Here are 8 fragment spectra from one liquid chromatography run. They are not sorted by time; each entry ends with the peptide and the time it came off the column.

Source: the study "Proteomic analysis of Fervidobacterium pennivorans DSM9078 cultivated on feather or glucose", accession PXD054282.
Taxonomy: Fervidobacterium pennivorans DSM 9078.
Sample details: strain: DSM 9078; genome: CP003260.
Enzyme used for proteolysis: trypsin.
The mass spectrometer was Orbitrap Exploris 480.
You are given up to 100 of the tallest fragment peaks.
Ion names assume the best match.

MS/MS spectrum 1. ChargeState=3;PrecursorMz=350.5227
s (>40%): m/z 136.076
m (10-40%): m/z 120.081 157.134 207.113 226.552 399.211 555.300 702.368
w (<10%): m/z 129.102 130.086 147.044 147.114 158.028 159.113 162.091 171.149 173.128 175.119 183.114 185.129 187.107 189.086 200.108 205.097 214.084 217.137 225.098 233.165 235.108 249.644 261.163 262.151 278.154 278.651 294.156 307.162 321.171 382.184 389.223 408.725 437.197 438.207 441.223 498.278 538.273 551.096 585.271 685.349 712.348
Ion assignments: {"175.119": "y1 +R", "262.151": "y2 +S", "399.211": "y3 +H", "200.108": "y3++", "498.278": "y4 +V", "249.644": "y4++", "555.300": "y5 +G", "278.154": "y5++", "702.368": "y6 +F", "235.108": "b2 +YA", "382.184": "y3-NH3", "538.273": "y5-NH3", "207.113": "a2", "157.134": "internal AI-CO", "185.129": "internal AI", "205.097": "internal FG", "225.098": "internal HS", "294.156": "internal GVH", "441.223": "internal FGVH", "120.081": "imm F", "136.076": "imm Y"}
Possible sequences:
1) YAIFGVHSR	confident
Elution time: 42.5 minutes

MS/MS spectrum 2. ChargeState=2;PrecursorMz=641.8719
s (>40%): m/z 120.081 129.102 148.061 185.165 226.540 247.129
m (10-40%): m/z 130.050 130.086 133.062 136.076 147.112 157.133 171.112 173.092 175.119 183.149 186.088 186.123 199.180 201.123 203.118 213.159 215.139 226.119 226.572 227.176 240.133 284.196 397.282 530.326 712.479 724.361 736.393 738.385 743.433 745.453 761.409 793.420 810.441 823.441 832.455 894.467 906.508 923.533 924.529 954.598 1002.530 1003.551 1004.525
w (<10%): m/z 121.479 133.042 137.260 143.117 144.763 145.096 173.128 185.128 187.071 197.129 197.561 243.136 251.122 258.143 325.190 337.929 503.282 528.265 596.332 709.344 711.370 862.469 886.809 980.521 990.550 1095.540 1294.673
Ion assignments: {"148.061": "y1 +E", "247.129": "y2 +V", "171.112": "b2 +VA", "284.196": "b3 +I", "397.282": "b4 +I", "810.441": "b8", "923.533": "b9 +I", "130.050": "y1-H2O", "793.420": "b8-NH3", "906.508": "b9-NH3", "143.117": "a2"}
Possible sequences:
1) VAIINNGQIIVE	confident
Elution time: 80.1 minutes

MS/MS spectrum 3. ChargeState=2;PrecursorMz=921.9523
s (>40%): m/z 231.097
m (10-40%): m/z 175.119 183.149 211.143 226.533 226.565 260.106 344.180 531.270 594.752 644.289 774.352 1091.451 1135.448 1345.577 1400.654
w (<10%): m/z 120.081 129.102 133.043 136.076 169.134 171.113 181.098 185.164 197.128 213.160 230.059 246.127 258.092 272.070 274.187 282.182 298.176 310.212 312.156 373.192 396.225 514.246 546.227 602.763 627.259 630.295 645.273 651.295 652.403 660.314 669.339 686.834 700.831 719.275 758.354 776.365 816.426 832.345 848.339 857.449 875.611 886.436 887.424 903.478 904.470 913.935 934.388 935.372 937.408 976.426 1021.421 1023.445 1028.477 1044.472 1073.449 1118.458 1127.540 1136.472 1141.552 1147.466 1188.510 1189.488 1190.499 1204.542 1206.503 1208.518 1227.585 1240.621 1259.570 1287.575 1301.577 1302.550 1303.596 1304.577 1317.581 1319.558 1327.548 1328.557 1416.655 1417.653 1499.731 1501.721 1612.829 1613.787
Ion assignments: {"231.097": "y2 +PD", "344.180": "y3 +L", "260.106": "b2 +VC(cam)", "373.192": "b3 +I", "719.275": "b6 +GC(cam)E", "848.339": "b7 +E", "976.426": "b8 +K", "1091.451": "b9 +D", "546.227": "b9++", "1188.510": "b10 +P", "594.752": "b10++", "1287.575": "b11 +V", "644.289": "b11++", "1400.654": "b12 +L", "700.831": "b12++", "1499.731": "b13 +V", "1612.829": "b14 +L", "1073.449": "b9-H2O", "1259.570": "a11", "310.212": "internal PVL", "312.156": "internal DPV", "133.043": "imm C(cam)"}
Possible sequences:
1) VC(cam)IGC(cam)EEKDPVLVLPD	confident
Elution time: 77.6 minutes

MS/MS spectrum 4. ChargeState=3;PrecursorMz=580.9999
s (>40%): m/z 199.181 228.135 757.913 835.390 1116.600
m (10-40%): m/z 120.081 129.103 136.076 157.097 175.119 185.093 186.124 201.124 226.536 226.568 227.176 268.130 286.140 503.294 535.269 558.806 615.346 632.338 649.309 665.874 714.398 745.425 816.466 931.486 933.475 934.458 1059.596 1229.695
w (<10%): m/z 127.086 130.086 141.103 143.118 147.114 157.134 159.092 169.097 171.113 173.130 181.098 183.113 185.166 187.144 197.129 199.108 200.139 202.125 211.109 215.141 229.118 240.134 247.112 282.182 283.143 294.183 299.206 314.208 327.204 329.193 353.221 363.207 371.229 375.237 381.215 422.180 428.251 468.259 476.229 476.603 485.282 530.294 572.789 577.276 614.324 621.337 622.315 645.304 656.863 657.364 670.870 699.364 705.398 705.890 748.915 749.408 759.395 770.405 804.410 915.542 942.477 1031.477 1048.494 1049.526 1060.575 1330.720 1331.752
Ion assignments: {"175.119": "y1 +R", "375.237": "y3 +SL", "503.294": "y4 +Q", "632.338": "y5 +E", "745.425": "y6 +L", "816.466": "y7 +A", "931.486": "y8 +D", "530.294": "y9++ +K", "1116.600": "y10 +G", "558.806": "y10++", "1229.695": "y11 +L", "615.346": "y11++", "665.874": "y12++ +T", "714.398": "y13++ +P", "476.603": "y13+++", "757.913": "y14++ +S", "227.176": "b2 +LI", "314.208": "b3 +S", "485.282": "y4-H2O", "614.324": "y5-H2O", "656.863": "y12-H2O++", "657.364": "y12-NH3++", "705.398": "y13-H2O++", "705.890": "y13-NH3++", "748.915": "y14-H2O++", "749.408": "y14-NH3++", "199.181": "a2", "143.118": "internal LG-CO", "157.097": "internal SP-CO", "171.113": "internal LG", "173.130": "internal IS-CO", "181.098": "internal PT-H2O", "183.113": "internal IS-H2O", "185.093": "internal SP", "186.124": "internal GK", "187.144": "internal TL-CO", "197.129": "internal TL-H2O", "199.108": "internal PT", "201.124": "internal IS", "215.141": "internal TL", "268.130": "internal SPT-H2O", "286.140": "internal SPT", "299.206": "internal LGK", "428.251": "internal KDAL", "202.125": "internal IS 13C"}
Possible sequences:
1) LISPTLGKDALEQSLR	confident
Elution time: 66.3 minutes

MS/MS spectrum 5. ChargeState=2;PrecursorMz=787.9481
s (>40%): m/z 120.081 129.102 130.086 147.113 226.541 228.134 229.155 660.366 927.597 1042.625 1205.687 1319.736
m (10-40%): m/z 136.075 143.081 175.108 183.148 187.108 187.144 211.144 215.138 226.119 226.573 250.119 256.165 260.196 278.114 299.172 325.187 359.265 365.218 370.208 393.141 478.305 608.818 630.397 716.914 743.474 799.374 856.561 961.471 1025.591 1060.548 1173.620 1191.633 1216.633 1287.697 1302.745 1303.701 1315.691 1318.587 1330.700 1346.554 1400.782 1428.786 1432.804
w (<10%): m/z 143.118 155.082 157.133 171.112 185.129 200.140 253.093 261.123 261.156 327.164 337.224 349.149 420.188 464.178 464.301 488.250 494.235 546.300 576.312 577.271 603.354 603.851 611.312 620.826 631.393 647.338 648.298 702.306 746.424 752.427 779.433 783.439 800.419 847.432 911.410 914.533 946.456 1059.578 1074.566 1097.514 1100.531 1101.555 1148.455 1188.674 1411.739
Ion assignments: {"147.113": "y1 +K", "260.196": "y2 +L", "359.265": "y3 +V", "630.397": "y5 +RD", "743.474": "y6 +I", "856.561": "y7 +L", "927.597": "y8 +A", "464.301": "y8++", "1042.625": "y9 +D", "1205.687": "y10 +Y", "603.354": "y10++", "1319.736": "y11 +N", "660.366": "y11++", "1432.804": "y12 +I", "716.914": "y12++", "752.427": "y13++ +A", "143.081": "b2 +AA", "256.165": "b3 +I", "370.208": "b4 +N", "648.298": "b6 +YD", "1216.633": "b11", "608.818": "b11++", "1315.691": "b12 +V", "1428.786": "b13 +L", "129.102": "y1-H2O", "130.086": "y1-NH3", "1025.591": "y9-NH3", "702.306": "b7-NH3", "1287.697": "a12", "1400.782": "a13", "779.433": "prec-NH3++", "157.133": "internal AI-CO", "185.129": "internal AI", "200.140": "internal IN-CO", "228.134": "internal IN", "250.119": "internal NY-CO", "278.114": "internal NY", "299.172": "internal AIN", "393.141": "internal NYD", "464.178": "internal NYDA", "136.075": "imm Y", "603.851": "y10++ 13C"}
Possible sequences:
1) AAINYDALIRDVLK	confident
Elution time: 94.1 minutes

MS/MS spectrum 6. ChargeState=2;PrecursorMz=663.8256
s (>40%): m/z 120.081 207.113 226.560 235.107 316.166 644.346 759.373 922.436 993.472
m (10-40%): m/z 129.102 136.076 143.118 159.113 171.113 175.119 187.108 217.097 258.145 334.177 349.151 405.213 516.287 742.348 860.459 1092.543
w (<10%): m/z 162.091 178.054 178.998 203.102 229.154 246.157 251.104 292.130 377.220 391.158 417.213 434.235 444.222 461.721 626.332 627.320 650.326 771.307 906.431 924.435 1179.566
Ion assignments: {"175.119": "y1 +R", "246.157": "y2 +A", "516.287": "y5 +GNV", "644.346": "y6 +Q", "759.373": "y7 +N(deam)", "922.436": "y8 +Y", "461.721": "y8++", "993.472": "y9 +A", "1092.543": "y10 +V", "1179.566": "y11 +S", "235.107": "b2 +FS", "334.177": "b3 +V", "405.213": "b4 +A", "627.320": "y6-NH3", "742.348": "y7-NH3", "217.097": "b2-H2O", "316.166": "b3-H2O", "207.113": "a2", "377.220": "a4", "143.118": "internal VA-CO", "159.113": "internal SV-CO", "171.113": "internal VA", "187.108": "internal SV", "258.145": "internal SVA", "120.081": "imm F", "136.076": "imm Y"}
Possible sequences:
1) FSVAYN(deam)QGNVAR	confident
Elution time: 46.2 minutes

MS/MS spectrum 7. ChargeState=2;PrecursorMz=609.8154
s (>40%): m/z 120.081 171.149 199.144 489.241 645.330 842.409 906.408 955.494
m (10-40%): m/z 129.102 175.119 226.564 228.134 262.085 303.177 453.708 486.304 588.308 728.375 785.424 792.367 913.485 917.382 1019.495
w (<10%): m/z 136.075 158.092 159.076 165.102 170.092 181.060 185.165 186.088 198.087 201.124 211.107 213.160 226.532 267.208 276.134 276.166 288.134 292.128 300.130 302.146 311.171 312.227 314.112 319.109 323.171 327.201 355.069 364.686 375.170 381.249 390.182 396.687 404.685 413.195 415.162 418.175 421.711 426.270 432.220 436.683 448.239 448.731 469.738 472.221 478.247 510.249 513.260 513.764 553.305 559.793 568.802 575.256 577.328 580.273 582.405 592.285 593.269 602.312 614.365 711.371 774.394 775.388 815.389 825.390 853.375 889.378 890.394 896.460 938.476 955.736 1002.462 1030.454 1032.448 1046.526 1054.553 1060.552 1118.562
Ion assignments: {"175.119": "y1 +R", "276.166": "y2 +T", "486.304": "y4 +PL", "614.365": "y5 +Q", "785.424": "y7 +GN", "913.485": "y8 +Q", "1060.552": "y9 +F", "159.076": "b2 +GT", "158.092": "y1-NH3", "711.371": "y6-NH3", "896.460": "y8-NH3", "448.239": "y8-H2O++", "448.731": "y8-NH3++", "288.134": "b3-H2O", "120.081": "imm F"}
Possible sequences:
1) GTFQGNQPLTR	fairly confident
Likely co-fragmented peptide: VVINM(ox)GVGEGAR (2+, m/z 609.32): b2 199.144, y3 303.177, b3 312.227, b4 426.270, y4 432.220, y5 489.241, y6 588.308, y7 645.330, y8 792.367, y9 906.408, y10 1019.495, y11 1118.562
Elution time: 28.9 minutes

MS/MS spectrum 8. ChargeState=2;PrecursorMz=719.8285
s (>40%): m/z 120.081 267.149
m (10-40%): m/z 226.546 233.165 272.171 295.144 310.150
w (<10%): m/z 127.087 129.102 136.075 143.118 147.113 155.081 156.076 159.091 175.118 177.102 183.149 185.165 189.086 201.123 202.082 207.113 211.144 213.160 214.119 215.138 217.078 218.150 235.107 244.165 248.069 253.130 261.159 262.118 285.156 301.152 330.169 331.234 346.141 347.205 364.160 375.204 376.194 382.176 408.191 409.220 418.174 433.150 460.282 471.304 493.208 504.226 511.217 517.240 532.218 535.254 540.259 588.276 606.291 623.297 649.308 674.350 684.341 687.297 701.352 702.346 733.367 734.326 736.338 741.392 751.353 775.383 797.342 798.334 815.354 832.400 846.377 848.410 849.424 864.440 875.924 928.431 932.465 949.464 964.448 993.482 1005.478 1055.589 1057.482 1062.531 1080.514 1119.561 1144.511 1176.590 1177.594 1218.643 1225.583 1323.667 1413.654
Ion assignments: {"156.076": "y1 +H", "253.130": "y2 +P", "310.150": "y3 +G", "409.220": "y4 +V", "540.259": "y5 +M", "687.297": "y6 +M(ox)", "815.354": "y7 +Q", "928.431": "y8 +I", "1057.482": "y9 +E", "1144.511": "y10 +S", "295.144": "b2 +FF", "382.176": "b3 +S", "511.217": "b4 +E", "623.297": "y6-CH4SO", "751.353": "y7-CH4SO", "798.334": "y7-NH3", "864.440": "y8-CH4SO", "993.482": "y9-CH4SO", "1080.514": "y10-CH4SO", "364.160": "b3-H2O", "493.208": "b4-H2O", "606.291": "b5-H2O", "267.149": "a2", "127.087": "internal GP-CO", "155.081": "internal GP", "207.113": "internal FS-CO", "235.107": "internal FS", "330.169": "internal SEI", "120.081": "imm F"}
Possible sequences:
1) FFSEIQM(ox)MVGPH	fairly confident
Elution time: 80.4 minutes